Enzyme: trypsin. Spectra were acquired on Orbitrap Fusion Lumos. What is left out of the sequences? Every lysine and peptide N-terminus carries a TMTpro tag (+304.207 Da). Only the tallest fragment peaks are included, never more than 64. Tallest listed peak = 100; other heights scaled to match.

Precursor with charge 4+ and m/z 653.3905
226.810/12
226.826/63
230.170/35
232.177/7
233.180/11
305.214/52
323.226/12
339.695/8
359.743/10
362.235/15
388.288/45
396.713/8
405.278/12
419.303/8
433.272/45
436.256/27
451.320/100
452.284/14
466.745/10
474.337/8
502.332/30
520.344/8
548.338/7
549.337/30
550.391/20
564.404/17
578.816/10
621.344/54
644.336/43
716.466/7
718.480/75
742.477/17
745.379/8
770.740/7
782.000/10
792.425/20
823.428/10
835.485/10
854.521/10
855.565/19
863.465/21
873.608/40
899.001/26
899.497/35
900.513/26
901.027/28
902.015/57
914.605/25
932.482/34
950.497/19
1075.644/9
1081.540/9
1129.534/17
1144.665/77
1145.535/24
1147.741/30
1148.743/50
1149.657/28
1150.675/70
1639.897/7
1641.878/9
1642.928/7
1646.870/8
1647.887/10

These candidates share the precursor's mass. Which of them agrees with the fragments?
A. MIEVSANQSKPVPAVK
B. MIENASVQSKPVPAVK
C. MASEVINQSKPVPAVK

Candidate B: MIENASVQSKPVPAVK.

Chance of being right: 99%
Interpreted peaks: 305.214 = intact tag | 359.743 = y4++ | 436.256 = b1+ | 451.320 = y1+ | 549.337 = b2+ | 550.391 = y2+ | 716.466 = internal SKPV | 718.480 = y4+ | 792.425 = b4+ | 863.465 = b5+ | 914.605 = y6+ | 932.482 = b6-H2O+ | 950.497 = b6+